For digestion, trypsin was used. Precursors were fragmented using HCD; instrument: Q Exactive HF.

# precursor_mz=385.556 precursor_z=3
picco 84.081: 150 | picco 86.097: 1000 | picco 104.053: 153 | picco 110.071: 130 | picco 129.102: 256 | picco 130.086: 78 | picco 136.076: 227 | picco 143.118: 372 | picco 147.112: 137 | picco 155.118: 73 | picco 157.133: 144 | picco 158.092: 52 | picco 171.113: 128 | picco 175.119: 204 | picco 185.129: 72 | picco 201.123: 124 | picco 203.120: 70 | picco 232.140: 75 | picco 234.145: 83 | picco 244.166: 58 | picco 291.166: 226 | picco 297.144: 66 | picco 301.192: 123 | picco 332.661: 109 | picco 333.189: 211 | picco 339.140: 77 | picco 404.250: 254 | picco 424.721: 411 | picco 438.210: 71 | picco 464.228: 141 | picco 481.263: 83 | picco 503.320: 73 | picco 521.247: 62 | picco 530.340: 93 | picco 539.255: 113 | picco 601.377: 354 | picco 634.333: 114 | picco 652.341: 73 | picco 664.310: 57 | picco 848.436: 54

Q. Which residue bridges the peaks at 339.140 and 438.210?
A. A difference of 99.070 is observed; it matches valine (V), residue mass 99.068.

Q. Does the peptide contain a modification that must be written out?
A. Nope.

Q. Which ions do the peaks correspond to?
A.
mz,ion
147.112,y1
234.145,y2
291.166,y3
404.250,y4
503.320,y5
339.140,b3
438.210,b4
539.255,b5
652.341,b6
129.102,y1-H2O
130.086,y1-NH3
521.247,b5-H2O
634.333,b6-H2O
84.081,immonium K-NH3
86.097,immonium L/I
110.071,immonium H

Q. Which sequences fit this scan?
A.
1) SNHVTLVLGSK (confident)